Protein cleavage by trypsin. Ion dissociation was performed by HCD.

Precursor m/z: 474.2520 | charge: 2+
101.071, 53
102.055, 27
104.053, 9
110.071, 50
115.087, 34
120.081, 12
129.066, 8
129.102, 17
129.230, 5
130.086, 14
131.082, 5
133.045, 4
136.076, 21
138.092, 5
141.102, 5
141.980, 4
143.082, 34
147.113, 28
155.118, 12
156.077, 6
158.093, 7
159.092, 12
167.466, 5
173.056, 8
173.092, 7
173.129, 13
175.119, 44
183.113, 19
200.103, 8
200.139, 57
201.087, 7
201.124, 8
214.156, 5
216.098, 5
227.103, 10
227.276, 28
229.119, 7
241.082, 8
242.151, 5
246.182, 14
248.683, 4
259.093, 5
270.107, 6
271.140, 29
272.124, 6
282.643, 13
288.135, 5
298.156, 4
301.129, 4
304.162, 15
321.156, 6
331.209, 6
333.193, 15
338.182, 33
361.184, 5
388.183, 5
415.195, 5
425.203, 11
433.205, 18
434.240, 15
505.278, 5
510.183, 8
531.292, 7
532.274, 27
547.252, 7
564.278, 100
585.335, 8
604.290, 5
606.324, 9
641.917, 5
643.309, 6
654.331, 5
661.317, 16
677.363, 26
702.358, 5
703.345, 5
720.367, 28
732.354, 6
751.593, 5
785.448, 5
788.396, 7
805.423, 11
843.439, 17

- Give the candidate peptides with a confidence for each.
  AAQIPEYR, 0.98

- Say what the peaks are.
  175.12 → y1
338.18 → y2
564.28 → y4
282.64 → y4 2+
677.36 → y5
805.42 → y6
143.08 → b2
271.14 → b3
158.09 → y1-NH3
321.16 → y2-NH3
547.25 → y4-NH3
788.40 → y6-NH3
115.09 → a2
101.07 → Q immonium
102.06 → E immonium
136.08 → Y immonium

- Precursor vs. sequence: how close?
  +2.3 ppm, based on a calculated m/z of 474.2509.

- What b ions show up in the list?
  b2 and b3.

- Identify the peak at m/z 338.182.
  Peak at m/z 338.182, assigned y2: the last 2 residues (YR), charge 1+.